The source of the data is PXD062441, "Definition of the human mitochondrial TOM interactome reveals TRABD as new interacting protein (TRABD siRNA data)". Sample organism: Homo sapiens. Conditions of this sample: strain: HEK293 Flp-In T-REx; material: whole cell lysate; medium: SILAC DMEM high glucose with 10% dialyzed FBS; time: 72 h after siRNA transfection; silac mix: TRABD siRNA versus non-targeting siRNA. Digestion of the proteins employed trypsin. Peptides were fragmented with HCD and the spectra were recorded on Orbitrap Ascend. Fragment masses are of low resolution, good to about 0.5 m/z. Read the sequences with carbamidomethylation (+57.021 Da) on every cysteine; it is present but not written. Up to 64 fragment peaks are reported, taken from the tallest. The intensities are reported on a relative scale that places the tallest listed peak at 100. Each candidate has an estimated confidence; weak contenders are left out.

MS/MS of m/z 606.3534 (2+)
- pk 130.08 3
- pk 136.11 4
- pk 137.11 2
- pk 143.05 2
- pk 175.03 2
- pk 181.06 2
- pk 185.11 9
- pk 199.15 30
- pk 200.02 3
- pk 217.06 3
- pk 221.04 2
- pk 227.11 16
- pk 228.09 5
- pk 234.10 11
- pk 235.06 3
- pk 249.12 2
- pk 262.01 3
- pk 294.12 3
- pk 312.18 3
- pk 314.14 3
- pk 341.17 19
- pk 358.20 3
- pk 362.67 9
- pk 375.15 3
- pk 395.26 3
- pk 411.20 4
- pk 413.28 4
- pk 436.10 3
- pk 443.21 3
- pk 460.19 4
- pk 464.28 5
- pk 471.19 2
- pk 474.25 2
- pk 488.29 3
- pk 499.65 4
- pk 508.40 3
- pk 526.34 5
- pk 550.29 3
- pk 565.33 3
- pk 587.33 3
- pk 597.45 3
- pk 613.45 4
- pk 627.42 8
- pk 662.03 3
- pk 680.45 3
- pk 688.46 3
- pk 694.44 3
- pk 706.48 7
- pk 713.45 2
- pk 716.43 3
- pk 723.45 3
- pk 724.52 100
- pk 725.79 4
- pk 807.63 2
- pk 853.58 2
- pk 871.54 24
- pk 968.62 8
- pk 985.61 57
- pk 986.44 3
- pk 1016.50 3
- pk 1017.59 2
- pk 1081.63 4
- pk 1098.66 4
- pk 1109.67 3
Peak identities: 185.11 is y1 +R[Label:13C(6)15N(4)], 413.28 is y3 +VE, 526.34 is y4 +I, 627.42 is y5 +T, 724.52 is y6 +P, 362.67 is y6++, 871.54 is y7 +F, 985.61 is y8 +N, 1098.66 is y9 +L, 227.11 is b2 +LL, 341.17 is b3 +N, 488.29 is b4 +F, 395.26 is y3-H2O, 508.40 is y4-H2O, 706.48 is y6-H2O, 853.58 is y7-H2O, 968.62 is y8-NH3, 1081.63 is y9-NH3, 199.15 is a2, 986.44 is y8 M+1
Peptide candidates:
  LLNFPTIVER[Label:13C(6)15N(4)] (confident)
Mass error: -2.2 ppm
Bond coverage: 8 of 9
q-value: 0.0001
Organism: Homo sapiens
Stretches of unproven order: V8-E9